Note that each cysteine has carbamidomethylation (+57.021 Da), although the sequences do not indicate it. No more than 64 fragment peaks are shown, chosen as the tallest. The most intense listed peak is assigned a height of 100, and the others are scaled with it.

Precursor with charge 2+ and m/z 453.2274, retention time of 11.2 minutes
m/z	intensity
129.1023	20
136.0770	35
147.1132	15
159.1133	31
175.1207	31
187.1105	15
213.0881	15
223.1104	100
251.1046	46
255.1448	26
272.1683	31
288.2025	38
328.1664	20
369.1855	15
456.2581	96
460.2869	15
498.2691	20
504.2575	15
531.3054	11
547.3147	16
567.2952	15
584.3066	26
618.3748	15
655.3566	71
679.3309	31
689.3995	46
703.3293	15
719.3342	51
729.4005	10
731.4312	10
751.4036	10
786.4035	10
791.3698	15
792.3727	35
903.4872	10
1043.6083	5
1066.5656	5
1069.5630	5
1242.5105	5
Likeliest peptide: SYAQPSPR, 99%
Calculated mass: 904.4403 Da
Mass error: -0.0 ppm
Matched intensity: 47%
Bonds covered: 5 of 7
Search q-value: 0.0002
Neutral mass: 904.440 Da
Order not shown by the fragments: S1-Y2, P5-S6
Identified fragments: 136.0770 is immonium Y, 175.1207 is y1+, 223.1104 is a2+, 251.1046 is b2+, 255.1448 is y2-NH3+, 272.1683 is y2+, 456.2581 is y4+, 567.2952 is y5-NH3+, 584.3066 is y5+, 655.3566 is y6+

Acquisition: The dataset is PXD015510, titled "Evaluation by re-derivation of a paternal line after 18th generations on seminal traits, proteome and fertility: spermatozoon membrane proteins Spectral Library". The sample was taken from Oryctolagus cuniculus cuniculus. Experimental condition: strain: paternal line R; material: spermatozoa. Digest: trypsin. MS instrument: TripleTOF 5600.